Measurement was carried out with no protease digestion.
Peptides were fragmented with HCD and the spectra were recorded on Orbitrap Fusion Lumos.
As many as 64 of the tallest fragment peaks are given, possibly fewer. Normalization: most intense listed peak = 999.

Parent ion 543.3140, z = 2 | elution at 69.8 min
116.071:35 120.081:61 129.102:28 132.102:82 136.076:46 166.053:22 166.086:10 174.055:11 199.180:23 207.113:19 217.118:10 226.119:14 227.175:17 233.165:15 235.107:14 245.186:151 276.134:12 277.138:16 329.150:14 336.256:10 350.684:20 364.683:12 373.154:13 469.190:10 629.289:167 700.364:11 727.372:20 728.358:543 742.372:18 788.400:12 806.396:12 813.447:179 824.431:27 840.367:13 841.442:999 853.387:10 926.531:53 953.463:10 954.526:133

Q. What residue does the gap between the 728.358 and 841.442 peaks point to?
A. Taking the difference yields 113.084, in agreement with leucine or isoleucine (L/I), residue mass 113.084.

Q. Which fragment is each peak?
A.
y1	132.102
y2-H2O	227.175
y2	245.186
b6 2+	364.683
b5	629.289
a6	700.364
b6	728.358
a7	813.447
b7	841.442
a8	926.531
b8	954.526

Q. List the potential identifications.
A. IRDEDVIIL
Estimated probability: 99%

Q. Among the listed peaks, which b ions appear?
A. b5, b6, b7 and b8.